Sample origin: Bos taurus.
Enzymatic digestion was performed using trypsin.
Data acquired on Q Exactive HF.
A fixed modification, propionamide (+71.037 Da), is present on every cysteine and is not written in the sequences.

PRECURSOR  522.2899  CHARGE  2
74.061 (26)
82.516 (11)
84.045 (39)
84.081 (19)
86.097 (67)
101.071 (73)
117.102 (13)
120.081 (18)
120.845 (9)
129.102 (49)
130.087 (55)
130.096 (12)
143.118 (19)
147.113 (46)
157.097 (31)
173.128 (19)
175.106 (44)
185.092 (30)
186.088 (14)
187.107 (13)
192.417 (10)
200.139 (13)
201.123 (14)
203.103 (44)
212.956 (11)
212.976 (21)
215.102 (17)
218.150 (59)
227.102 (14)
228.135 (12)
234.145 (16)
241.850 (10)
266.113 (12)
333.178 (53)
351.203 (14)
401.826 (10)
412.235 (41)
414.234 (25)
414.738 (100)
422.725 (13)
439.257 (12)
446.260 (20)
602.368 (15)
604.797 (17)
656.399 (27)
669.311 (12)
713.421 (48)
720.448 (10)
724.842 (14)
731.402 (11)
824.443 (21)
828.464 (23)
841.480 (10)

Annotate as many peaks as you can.
y1 +K = 147.11 | y2 +A = 218.15 | y3 +N(deam) = 333.18 | y4 +I = 446.26 | y6 +PL = 656.40 | y7 +G = 713.42 | y8 +Q = 841.48 | b2 +TT = 203.10 | y1-H2O = 129.10 | y1-NH3 = 130.09 | y2-H2O = 200.14 | y2-NH3 = 201.12 | b2-H2O = 185.09 | a1 = 74.06 | a2 = 175.11 | int QG = 186.09 | int PLIN(deam) = 439.26 | imm Q-NH3 = 84.05 | imm K-NH3 = 84.08 | imm L/I = 86.10 | imm Q = 101.07

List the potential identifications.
{"TTQGPLIN(deam)AK": 0.99}

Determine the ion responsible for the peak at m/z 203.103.
m/z 203.103 is labelled b2, which refers to the first 2 residues (TT), charge 1+.